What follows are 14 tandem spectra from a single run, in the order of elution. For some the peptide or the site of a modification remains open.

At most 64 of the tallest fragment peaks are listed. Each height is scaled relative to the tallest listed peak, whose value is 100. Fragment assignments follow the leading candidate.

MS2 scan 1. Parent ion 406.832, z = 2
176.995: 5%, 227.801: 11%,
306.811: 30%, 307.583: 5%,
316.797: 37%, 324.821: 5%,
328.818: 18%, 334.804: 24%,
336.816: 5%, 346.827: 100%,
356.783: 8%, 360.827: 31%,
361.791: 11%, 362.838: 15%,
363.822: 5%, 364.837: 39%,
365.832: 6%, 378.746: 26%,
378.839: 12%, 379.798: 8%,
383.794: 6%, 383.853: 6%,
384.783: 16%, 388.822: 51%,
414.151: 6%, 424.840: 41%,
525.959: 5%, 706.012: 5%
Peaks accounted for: -
Peptide candidates: unassigned

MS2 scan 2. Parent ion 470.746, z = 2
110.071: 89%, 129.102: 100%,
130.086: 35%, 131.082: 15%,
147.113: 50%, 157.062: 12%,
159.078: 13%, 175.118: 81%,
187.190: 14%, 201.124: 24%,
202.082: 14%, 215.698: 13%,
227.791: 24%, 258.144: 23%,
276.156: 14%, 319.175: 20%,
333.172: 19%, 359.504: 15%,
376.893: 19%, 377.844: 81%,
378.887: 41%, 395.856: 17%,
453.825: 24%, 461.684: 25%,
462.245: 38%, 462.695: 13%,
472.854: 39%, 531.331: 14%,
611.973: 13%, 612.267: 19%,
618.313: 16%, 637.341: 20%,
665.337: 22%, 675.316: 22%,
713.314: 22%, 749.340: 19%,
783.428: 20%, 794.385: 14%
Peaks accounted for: -
Peptide candidates: no peptide assigned

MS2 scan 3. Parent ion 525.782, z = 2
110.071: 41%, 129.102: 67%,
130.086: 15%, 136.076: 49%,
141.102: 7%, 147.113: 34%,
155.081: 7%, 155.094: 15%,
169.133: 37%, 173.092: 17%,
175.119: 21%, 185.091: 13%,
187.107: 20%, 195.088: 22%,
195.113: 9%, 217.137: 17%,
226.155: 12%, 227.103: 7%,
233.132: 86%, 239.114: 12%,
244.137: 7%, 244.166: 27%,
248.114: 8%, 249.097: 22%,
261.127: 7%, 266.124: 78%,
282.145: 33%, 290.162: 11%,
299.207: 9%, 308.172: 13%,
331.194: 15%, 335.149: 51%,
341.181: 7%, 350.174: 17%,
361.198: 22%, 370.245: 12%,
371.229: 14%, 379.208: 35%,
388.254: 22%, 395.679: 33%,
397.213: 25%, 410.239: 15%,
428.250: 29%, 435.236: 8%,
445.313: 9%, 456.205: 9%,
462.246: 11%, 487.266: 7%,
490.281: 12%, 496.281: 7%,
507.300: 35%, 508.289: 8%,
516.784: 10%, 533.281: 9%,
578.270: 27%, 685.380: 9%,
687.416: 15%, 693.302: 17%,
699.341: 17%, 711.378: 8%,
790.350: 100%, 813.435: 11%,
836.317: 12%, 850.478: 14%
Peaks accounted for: 147.113: y1 +K, 445.313: y4 +GLK, 687.416: y6 +NQ, 850.478: y7 +Y, 129.102: y1-H2O, 130.086: y1-NH3, 173.092: a2, 516.784: prec-H2O++, 136.076: immonium Y
Peptide candidates:
* EAYNQGLKK | 75%

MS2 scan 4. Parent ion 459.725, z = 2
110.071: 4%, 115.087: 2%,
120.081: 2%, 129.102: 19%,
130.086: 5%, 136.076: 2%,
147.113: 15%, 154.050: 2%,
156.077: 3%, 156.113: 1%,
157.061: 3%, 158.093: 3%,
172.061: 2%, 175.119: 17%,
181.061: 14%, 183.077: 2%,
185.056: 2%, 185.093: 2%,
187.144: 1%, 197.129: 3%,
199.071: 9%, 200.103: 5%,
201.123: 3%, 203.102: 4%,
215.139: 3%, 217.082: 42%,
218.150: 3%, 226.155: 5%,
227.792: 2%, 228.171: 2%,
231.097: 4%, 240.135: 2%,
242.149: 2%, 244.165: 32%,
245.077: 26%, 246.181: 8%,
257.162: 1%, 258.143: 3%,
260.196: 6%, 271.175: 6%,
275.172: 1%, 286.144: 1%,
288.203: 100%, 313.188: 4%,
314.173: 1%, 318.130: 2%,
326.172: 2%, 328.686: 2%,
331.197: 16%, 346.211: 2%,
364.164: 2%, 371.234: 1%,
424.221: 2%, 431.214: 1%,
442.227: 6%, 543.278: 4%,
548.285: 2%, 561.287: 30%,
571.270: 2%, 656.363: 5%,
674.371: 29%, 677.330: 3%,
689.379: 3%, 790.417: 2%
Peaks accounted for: 147.113: y1 +K, 244.165: y2 +P, 331.197: y3 +S, 561.287: y5 +TE, 674.371: y6 +L, 245.077: b2 +DE, 129.102: y1-H2O, 130.086: y1-NH3, 226.155: y2-H2O, 313.188: y3-H2O, 314.173: y3-NH3, 442.227: y4-H2O, 543.278: y5-H2O, 656.363: y6-H2O, 328.686: y6-H2O++, 217.082: a2, 185.093: int SP, 187.144: int LT-CO, 197.129: int LT-H2O, 203.102: int TE-CO, 215.139: int LT, 231.097: int TE, 318.130: int TES, 431.214: int LTES
Peptide candidates:
* DELTESPK | 85%
Formula: C38H63N9O17

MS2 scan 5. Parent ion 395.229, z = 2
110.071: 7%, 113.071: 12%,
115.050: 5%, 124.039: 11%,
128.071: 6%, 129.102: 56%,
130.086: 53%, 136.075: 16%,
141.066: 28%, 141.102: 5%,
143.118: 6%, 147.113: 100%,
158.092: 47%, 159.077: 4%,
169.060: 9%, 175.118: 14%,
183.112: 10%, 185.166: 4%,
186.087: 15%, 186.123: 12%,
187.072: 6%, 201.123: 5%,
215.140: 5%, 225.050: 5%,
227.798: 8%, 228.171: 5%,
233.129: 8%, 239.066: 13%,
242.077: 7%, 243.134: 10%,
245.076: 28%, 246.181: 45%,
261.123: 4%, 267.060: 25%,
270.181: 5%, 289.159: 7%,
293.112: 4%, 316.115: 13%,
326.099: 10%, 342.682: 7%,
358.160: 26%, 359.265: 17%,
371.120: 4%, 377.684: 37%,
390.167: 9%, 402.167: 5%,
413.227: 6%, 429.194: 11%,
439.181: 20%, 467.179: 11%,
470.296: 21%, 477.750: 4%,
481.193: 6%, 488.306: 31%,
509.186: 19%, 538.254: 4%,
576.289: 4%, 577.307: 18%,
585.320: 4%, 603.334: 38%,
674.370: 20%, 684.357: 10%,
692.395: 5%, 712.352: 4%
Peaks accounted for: -
Peptide candidates: no reliable match

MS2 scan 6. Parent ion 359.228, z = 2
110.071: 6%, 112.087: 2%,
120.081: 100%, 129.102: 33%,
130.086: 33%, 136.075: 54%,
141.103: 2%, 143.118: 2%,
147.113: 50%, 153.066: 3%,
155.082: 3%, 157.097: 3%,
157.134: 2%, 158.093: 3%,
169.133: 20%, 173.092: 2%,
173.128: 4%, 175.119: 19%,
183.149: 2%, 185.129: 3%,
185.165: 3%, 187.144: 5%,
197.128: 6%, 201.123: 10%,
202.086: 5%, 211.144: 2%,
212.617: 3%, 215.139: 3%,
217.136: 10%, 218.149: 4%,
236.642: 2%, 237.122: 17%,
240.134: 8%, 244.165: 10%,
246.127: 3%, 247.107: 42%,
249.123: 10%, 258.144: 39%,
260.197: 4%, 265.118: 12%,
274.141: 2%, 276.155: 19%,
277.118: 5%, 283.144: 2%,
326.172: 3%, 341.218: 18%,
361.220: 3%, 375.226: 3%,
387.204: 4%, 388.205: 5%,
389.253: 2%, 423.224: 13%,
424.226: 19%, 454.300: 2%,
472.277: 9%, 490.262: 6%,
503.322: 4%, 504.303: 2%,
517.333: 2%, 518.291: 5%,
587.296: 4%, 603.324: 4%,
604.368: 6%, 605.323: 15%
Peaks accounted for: 147.113: y1 +K, 218.149: y2 +A, 503.322: y5 +ATI, 604.368: y6 +T, 215.139: b2 +IT, 129.102: y1-H2O, 130.086: y1-NH3, 201.123: y2-NH3, 197.128: b2-H2O, 187.144: a2
Peptide candidates:
* ITATIAK | 50%

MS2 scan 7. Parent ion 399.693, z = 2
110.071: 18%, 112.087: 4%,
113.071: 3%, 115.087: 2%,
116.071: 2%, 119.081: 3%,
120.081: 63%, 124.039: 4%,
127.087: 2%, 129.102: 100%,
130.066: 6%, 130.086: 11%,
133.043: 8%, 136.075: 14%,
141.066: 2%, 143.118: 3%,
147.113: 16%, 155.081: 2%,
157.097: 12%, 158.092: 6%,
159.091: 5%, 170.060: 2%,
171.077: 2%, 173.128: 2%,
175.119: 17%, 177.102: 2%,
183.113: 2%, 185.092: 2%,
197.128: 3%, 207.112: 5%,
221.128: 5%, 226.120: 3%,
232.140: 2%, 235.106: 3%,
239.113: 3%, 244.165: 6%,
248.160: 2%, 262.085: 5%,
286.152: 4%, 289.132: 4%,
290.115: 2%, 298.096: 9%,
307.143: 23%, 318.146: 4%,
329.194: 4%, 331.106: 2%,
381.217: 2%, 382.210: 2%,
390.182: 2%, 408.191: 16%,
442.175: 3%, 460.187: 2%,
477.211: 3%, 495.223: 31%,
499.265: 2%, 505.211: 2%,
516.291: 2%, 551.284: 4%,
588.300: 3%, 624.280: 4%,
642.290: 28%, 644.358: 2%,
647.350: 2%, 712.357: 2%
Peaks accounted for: 147.113: y1 +K, 307.143: y2 +C[Carbamidomethyl], 408.191: y3 +T, 495.223: y4 +S, 642.290: y5 +F, 157.097: b2 +GV, 130.086: y1-NH3, 289.132: y2-H2O, 290.115: y2-NH3, 390.182: y3-H2O, 477.211: y4-H2O, 239.113: y4-H2O++, 624.280: y5-H2O, 286.152: b3-H2O, 129.102: a2, 207.112: int FS-CO, 235.106: int FS, 262.085: int TC[Carbamidomethyl], 120.081: immonium F, 133.043: immonium C(cam)
Peptide candidates:
* GVFSTC[Carbamidomethyl]K | 90%
Formula: C34H55N9O11S

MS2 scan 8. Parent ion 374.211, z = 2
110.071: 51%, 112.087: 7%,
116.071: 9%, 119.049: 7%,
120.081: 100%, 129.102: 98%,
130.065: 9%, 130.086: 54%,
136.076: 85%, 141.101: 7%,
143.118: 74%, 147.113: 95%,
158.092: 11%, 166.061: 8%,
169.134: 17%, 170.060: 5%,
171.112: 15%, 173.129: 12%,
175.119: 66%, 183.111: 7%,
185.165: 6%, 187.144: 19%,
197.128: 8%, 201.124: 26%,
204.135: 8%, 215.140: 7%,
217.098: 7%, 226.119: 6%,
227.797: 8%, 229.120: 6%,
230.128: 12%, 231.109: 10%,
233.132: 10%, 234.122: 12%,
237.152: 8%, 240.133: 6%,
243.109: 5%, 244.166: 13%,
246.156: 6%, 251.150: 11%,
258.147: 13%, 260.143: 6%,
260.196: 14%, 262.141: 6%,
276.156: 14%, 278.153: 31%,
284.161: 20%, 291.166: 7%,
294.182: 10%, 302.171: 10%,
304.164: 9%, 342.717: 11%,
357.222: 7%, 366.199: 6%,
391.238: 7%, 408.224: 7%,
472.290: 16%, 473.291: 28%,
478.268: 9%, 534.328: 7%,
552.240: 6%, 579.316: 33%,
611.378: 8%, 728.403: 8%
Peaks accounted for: -
Peptide candidates: none found

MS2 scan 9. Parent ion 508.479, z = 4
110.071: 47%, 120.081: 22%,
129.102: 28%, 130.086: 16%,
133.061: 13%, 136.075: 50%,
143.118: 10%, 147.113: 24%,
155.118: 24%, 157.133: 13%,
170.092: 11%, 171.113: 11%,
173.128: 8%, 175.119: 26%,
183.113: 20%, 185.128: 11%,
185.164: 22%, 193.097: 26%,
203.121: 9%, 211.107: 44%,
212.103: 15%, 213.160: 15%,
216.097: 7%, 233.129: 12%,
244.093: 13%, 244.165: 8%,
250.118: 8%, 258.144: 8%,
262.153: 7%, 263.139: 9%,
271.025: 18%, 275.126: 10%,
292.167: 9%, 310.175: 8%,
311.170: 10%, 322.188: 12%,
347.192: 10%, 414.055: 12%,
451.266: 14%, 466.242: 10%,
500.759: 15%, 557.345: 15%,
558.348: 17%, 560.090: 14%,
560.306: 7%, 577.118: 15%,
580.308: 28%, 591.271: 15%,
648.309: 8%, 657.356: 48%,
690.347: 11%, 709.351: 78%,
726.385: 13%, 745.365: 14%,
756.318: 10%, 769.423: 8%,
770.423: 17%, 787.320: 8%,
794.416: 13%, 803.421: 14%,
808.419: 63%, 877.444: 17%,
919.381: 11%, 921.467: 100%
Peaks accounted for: -
Peptide candidates: none found

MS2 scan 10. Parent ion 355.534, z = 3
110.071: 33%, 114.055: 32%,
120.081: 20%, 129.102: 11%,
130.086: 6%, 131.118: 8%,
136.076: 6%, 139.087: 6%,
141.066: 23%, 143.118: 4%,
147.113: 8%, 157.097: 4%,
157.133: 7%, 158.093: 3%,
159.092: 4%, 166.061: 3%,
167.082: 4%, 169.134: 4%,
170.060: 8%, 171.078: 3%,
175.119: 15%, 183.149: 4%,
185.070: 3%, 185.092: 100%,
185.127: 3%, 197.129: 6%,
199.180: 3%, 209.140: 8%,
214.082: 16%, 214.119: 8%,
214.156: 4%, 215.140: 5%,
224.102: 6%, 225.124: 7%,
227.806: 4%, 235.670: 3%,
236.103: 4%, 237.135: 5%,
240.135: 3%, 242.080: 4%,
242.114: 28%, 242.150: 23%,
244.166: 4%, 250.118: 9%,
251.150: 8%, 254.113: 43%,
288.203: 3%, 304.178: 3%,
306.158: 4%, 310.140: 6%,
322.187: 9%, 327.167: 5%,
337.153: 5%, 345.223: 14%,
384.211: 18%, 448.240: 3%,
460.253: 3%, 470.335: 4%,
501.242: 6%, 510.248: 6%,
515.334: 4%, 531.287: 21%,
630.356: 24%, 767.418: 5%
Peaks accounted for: -
Peptide candidates: unidentified
Several fragments fit a peptide of similar m/z: IALHVADGLR (3+), giving 175.119: y1, 185.127: b2, 288.203: y2, 345.223: y3, 460.253: y4, 531.287: y5, 630.356: y6, 767.418: y7

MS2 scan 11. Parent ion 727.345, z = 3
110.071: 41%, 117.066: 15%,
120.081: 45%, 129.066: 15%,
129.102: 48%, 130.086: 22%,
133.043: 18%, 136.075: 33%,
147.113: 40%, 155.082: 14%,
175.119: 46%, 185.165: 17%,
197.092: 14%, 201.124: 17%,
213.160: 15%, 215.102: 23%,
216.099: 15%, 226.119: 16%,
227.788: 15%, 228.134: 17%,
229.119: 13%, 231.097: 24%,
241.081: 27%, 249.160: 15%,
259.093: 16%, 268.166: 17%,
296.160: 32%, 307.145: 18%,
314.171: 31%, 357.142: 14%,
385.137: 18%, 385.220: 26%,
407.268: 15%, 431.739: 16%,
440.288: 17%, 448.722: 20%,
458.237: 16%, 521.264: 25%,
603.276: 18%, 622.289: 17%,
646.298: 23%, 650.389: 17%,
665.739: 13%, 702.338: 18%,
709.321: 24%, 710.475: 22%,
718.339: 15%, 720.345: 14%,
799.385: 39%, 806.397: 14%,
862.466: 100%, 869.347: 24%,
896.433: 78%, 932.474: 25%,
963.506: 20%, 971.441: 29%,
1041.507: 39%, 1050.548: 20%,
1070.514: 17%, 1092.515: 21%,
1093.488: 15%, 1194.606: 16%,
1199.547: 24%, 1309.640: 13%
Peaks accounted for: 147.113: y1 +K, 702.338: y6, 799.385: y7 +P, 896.433: y8 +P, 448.722: y8++, 1309.640: y12, 215.102: b2 +[Acetyl]-AT, 314.171: b3 +V, 129.102: y1-H2O, 130.086: y1-NH3, 197.092: b2-H2O, 296.160: b3-H2O
Peptide candidates:
* [Acetyl]-ATVEPETTPTTNPPPAEEEK | 90%
Formula: C93H146N22O38
Probable second peptide in the scan: VLNDRDEEVELC[Carbamidomethyl]SSVEC[Carbamidomethyl]K (3+), giving 213.160: b2, 307.145: y2, 622.289: y5, 709.321: y6, 869.347: y7, 971.441: b8, 1070.514: b9

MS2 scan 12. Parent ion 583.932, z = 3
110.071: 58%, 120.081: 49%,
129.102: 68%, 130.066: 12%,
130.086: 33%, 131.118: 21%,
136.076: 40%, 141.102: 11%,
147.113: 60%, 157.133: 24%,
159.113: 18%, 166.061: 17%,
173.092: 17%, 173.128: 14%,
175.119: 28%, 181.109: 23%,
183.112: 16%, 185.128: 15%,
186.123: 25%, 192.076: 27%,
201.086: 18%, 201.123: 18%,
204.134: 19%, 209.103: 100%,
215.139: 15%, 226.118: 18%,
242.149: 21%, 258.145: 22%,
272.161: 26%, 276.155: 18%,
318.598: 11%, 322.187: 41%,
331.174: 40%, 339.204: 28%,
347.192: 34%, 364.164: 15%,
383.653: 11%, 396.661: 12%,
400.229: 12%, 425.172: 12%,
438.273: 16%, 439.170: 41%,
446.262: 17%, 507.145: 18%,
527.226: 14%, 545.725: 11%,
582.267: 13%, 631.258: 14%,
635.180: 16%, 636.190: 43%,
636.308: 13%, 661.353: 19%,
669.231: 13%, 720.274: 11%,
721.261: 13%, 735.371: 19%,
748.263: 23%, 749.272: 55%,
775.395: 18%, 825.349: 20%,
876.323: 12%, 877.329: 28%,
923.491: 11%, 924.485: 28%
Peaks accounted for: -
Peptide candidates: no reliable match

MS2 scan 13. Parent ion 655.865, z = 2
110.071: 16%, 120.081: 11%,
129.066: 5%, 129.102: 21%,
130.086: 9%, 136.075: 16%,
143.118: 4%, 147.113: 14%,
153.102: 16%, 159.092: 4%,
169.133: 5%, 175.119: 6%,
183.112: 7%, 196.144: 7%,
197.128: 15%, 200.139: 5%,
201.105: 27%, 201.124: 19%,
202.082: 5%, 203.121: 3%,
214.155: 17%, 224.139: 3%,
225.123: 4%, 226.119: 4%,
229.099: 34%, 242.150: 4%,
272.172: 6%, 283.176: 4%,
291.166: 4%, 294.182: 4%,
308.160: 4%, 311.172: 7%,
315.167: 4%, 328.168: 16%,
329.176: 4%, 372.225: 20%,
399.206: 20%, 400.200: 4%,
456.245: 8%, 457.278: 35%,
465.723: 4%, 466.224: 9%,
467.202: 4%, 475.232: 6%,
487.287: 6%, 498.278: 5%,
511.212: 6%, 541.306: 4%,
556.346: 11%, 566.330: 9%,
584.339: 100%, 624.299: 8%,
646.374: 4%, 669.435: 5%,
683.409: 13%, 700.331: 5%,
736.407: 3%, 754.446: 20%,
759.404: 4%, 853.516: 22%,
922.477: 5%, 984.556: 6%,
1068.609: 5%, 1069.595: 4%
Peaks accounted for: -
Peptide candidates: none found
Several fragments fit a peptide of similar m/z: EVPMVAVPPVGSK (2+), giving 147.113: y1, 291.166: y3, 487.287: y5, 584.339: y6, 683.409: y7, 754.446: y8, 853.516: y9, 984.556: y10

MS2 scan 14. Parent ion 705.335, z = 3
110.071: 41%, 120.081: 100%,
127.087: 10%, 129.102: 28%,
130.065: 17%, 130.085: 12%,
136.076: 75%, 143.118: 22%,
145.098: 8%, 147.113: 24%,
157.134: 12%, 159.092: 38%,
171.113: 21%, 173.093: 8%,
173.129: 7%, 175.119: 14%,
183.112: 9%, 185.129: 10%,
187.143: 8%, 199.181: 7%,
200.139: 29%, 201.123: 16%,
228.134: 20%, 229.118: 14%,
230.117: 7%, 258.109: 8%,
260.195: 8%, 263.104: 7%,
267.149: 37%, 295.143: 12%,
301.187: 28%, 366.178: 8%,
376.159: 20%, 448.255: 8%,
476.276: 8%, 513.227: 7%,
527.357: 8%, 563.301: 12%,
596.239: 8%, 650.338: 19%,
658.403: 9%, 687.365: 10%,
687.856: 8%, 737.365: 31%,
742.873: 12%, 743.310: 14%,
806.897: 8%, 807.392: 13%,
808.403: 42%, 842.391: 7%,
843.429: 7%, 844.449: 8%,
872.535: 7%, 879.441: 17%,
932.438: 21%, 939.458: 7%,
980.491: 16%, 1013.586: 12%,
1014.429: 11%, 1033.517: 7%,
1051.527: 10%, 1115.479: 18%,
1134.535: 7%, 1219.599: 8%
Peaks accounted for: -
Peptide candidates: none found

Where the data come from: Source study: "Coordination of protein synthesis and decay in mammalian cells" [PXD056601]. Derived from Mus musculus. For digestion, trypsin was used. Instrument used: Orbitrap Exploris 480. Fragmentation used: HCD.